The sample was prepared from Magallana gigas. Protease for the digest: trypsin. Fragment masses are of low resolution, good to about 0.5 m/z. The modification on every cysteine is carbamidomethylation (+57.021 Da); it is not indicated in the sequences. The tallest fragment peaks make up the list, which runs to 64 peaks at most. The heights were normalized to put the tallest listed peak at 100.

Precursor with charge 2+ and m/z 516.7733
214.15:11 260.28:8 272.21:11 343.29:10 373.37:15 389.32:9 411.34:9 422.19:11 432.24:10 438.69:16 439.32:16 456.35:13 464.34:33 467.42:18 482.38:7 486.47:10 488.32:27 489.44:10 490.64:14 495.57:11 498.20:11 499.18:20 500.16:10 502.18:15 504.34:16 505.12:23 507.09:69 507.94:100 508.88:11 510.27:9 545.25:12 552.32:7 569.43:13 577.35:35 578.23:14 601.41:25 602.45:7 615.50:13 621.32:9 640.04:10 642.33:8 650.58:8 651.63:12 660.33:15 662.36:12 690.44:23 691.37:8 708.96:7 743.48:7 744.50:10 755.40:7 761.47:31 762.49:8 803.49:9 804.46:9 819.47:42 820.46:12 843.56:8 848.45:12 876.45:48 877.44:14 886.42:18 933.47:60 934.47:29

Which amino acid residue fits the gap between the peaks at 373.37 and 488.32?
Gap: 114.95 | Match: aspartate (D) | Residue mass: 115.03

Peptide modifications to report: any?
No, nothing to report.

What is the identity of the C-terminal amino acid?
It is lysine (K).

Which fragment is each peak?
260.28 -> y2, 373.37 -> y3, 488.32 -> y4, 601.41 -> y5, 761.47 -> y6, 876.45 -> y7, 933.47 -> y8, 467.42 -> y8²⁺, 272.21 -> b3, 432.24 -> b4, 545.25 -> b5, 660.33 -> b6, 886.42 -> b8, 743.48 -> y6-H2O, 642.33 -> b6-H2O, 755.40 -> b7-H2O, 507.94 -> prec-H2O²⁺, 489.44 -> y4 M+1, 602.45 -> y5 M+1, 762.49 -> y6 M+1, 877.44 -> y7 M+1, 934.47 -> y8 M+1

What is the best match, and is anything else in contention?
VGDCIDLIK
Assignment confidence: 99%
Other candidates: none found